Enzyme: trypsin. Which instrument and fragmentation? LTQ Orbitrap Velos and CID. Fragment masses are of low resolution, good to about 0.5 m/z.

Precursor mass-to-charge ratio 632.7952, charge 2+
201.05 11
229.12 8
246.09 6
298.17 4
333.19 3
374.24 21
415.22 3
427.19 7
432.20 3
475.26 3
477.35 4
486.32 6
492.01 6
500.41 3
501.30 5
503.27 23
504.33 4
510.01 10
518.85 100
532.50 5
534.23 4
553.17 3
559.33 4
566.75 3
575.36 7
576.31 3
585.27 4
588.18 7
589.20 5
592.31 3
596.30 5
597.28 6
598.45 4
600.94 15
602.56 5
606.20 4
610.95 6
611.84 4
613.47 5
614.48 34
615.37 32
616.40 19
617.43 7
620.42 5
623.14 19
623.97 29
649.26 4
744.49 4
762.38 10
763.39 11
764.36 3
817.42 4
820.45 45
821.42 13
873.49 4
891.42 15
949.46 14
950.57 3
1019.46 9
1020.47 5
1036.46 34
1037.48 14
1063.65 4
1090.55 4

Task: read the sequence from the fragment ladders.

For precursor m/z 632.7952 and charge 2+: neutral mass 1263.576 Da.

The y ions, taken from the C-terminus, build up from water plus a proton (19.018):
y2 246.09: +227.07 = a mass that would fit A + R, or K/Q + V, or L/I + N
y3 374.24: +128.15 = K/Q
y4 503.27: +129.03 = E
y5 616.40: +113.13 = L/I
y6 763.39: +146.99 = a gap consistent with F, or M(+15.99)
y7 820.45: +57.06 = G
y8 949.46: +129.01 = E
y9 1036.46: +87.00 = S
Subtract the last y ion from the whole peptide (MH+): 228.12 = a mass that would fit D + L/I, or E + V, or M + P, or N + N

We read the b series from the N-terminus, starting from a proton (1.007):
b ion 649.26: +648.25 = a gap that this step does not resolve
b ion 762.38: +113.12 = L/I
b ion 891.42: +129.04 = E
b ion 1019.46: +128.04 = K/Q
b ion 1090.55: +71.09 = A
The whole peptide (MH+ - H2O) lies 156.02 above the last b ion, matching R

So far the sequence reads (228.12 Da)SEG(146.99 Da)LE(K/Q)AR, with masses in place of the unread parts. L stands for leucine or isoleucine, which have the same mass.

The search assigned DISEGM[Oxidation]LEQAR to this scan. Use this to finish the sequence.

228.12 = DI (calculated 228.111)
146.99 = M[Oxidation] (calculated 147.035)
The peptide's calculated mass is 1263.577 Da.

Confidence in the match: 0.99
Peak labels: 246.09 -> y2, 374.24 -> y3, 503.27 -> y4, 616.40 -> y5, 763.39 -> y6, 820.45 -> y7, 949.46 -> y8, 475.26 -> y8^2+, 1036.46 -> y9, 518.85 -> y9^2+, 575.36 -> y10^2+, 649.26 -> b6, 762.38 -> b7, 891.42 -> b8, 1019.46 -> b9, 1090.55 -> b10, 486.32 -> y4-NH3, 298.17 -> b3-H2O, 427.19 -> b4-H2O, 873.49 -> b8-H2O, 201.05 -> a2, 623.97 -> p-H2O^2+, 504.33 -> y4 isotope, 617.43 -> y5 isotope, 764.36 -> y6 isotope, 821.42 -> y7 isotope, 950.57 -> y8 isotope, 1020.47 -> b9 isotope, 1037.48 -> y9 isotope